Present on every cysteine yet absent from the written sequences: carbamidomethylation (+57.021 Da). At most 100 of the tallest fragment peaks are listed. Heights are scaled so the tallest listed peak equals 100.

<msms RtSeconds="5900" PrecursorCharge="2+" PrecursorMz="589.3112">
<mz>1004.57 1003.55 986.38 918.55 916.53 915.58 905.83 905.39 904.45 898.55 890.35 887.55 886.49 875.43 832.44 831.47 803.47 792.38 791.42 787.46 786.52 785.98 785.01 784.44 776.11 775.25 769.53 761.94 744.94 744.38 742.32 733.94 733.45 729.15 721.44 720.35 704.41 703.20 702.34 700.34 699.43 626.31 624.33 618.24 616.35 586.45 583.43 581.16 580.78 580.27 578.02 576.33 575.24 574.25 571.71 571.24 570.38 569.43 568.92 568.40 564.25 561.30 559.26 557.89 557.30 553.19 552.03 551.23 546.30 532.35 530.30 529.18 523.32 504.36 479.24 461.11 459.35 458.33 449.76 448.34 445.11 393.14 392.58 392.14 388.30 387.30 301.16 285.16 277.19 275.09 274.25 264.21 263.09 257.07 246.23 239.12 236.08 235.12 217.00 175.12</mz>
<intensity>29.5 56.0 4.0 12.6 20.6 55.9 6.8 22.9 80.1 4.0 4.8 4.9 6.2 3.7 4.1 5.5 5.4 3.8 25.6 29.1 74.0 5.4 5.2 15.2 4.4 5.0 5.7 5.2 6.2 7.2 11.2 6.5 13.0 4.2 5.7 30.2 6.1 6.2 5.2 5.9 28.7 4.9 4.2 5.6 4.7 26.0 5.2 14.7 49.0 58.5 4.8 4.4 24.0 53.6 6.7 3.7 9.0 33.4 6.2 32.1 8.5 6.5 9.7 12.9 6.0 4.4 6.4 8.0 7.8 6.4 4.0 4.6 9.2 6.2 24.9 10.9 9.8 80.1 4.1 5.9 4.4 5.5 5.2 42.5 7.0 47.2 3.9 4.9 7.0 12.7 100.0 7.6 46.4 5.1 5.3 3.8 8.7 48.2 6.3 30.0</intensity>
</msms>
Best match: DFESLQALVR
Estimated probability: 99%
Modifications: none; Chemical formula: C52H84N14O17; Theoretical neutral mass: 1176.6139 Da; Precursor mass error: -5.1 ppm; Bonds covered: 8 of 9; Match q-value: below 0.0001; Protein match: valine--tRNA ligase (AB1Y20_012672, A0AB34IJ22); Location: 833-842; Order not shown by the fragments: D1-F2
Interpreted peaks:
175.12: y(1)
235.12: a(2)
263.09: b(2)
274.25: y(2)
387.30: y(3)
388.30: y(3) 13C
392.14: b(3)
458.33: y(4)
459.35: y(4) 13C
461.11: b(4)-H2O
479.24: b(4)
564.25: a(5)
574.25: b(5)-H2O
575.24: b(5)-H2O 13C
580.27: parent-H2O++
586.45: y(5)
699.43: y(6)
700.34: y(6) 13C
702.34: b(6)-H2O
720.35: b(6)
721.44: b(6) 13C
769.53: y(7)-NH3
786.52: y(7)
787.46: y(7) 13C
791.42: b(7)
792.38: b(7) 13C
886.49: b(8)-H2O
898.55: y(8)-NH3
904.45: b(8)
905.39: b(8) 13C
915.58: y(8)
916.53: y(8) 13C
1003.55: b(9)
1004.57: b(9) 13C

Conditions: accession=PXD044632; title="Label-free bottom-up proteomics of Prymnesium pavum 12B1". Source species: Prymnesium parvum. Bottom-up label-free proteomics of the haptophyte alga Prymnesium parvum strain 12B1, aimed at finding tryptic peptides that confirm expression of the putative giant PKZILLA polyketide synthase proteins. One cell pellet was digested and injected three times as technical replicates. Proteins were proteolysed with trypsin. Recorded with CID fragmentation (instrument: Orbitrap Fusion). Fragments were measured at unit resolution, so match them within 0.5 m/z.